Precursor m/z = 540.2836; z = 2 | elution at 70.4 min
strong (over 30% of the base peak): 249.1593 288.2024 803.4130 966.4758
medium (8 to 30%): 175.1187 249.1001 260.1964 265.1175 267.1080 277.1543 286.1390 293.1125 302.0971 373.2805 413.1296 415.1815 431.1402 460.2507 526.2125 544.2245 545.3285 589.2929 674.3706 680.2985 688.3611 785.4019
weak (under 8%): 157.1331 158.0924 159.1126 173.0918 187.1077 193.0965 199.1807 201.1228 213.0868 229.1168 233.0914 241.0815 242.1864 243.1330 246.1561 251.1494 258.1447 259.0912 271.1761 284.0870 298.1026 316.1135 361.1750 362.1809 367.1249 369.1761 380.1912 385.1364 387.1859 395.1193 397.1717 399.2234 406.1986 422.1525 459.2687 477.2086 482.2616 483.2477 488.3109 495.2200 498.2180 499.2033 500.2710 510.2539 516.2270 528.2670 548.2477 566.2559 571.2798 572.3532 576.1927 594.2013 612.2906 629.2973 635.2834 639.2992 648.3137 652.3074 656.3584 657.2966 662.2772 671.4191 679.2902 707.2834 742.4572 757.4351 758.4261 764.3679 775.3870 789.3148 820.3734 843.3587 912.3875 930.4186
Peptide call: IYEEGDLIK, very high
Mods: none
Calculated mass: 1078.5546 Da
Error: -1.8 ppm
Source protein: Ribonuclease E (rne, Q5LS75)
Position in protein: 401-409
Stretches of unproven order: I8-K9
Peak annotations: 201.1228 [int(DL-CO)] | 229.1168 [int(DL)] | 241.0815 [int(EE-H2O)] | 242.1864 [y2-H2O] | 249.1593 [a2] | 259.0912 [int(EE)] | 260.1964 [y2] | 265.1175 [int(YE-CO)] | 277.1543 [b2] | 284.0870 [int(EGD-H2O)] | 286.1390 [int(GDL)] | 293.1125 [int(YE)] | 298.1026 [int(EEG-H2O)] | 302.0971 [int(EGD)] | 316.1135 [int(EEG)] | 373.2805 [y3] | 399.2234 [int(GDLI)] | 406.1986 [b3] | 415.1815 [int(EGDL)] | 422.1525 [int(YEE)] | 431.1402 [int(EEGD)] | 488.3109 [y4] | 545.3285 [y5] | 656.3584 [y6-H2O] | 674.3706 [y6] | 679.2902 [a6] | 707.2834 [b6] | 785.4019 [y7-H2O] | 803.4130 [y7] | 820.3734 [b7] | 966.4758 [y8]

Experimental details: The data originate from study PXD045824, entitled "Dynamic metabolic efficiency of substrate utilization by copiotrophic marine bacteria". The study's record names Alteromonas macleodii and Ruegeria pomeroyi DSS-3. The sample: strain: DSS-3; material: cells; medium: acetate. Digestion was done with trypsin. Spectrometer: Orbitrap Fusion.